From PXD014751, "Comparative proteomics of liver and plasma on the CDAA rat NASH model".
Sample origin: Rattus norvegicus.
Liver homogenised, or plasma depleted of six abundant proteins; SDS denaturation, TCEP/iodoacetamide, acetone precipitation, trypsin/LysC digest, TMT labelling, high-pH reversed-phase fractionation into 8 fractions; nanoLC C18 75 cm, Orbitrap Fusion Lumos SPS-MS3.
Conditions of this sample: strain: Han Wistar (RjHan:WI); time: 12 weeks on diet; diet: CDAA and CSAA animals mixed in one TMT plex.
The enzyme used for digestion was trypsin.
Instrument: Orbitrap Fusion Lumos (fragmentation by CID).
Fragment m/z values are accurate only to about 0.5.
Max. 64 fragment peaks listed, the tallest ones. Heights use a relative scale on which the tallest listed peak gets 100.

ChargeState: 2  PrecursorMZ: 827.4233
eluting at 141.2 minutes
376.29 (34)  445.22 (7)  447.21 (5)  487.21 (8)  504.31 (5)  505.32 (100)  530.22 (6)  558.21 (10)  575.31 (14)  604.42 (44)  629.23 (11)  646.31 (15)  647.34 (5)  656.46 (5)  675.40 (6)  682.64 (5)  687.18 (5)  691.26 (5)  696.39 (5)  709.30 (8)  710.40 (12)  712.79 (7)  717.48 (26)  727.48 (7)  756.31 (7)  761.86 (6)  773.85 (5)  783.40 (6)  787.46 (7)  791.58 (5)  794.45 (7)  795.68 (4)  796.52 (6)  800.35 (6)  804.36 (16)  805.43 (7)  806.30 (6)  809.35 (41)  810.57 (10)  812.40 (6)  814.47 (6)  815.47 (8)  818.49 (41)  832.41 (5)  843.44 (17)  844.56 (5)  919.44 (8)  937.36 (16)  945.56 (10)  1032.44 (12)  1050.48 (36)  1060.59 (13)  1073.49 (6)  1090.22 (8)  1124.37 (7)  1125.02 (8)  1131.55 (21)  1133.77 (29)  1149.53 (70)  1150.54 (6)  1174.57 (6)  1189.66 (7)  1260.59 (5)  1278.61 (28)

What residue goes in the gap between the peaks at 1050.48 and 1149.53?
The two peaks differ by 99.05; this matches valine (V), residue mass 99.07.

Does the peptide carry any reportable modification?
Modified: yes (a TMT 6/10/11-plex tag on K12).

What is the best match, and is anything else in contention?
AYTEEDLDLVEK(+229.16)
Confidence in the match: 99%
Other possibilities: n/a

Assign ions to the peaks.
y1 at 376.29, b4-H2O at 447.21, y2-H2O at 487.21, y2 at 505.32, y3 at 604.42, b6-H2O at 691.26, b6 at 709.30, y10 2+ at 710.40, y4 at 717.48, b7-H2O at 804.36, b7-H2O isotope at 805.43, y5-H2O at 814.47, y5-NH3 at 815.47, p-H2O 2+ at 818.49, y5 at 832.41, b8-H2O at 919.44, b8 at 937.36, y6 at 945.56, b9-H2O at 1032.44, b9 at 1050.48, y7 at 1060.59, b10-H2O at 1131.55, b10 at 1149.53, b10 isotope at 1150.54, y8 at 1189.66, b11-H2O at 1260.59, b11 at 1278.61

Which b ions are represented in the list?
b6, b8, b9, b10 and b11.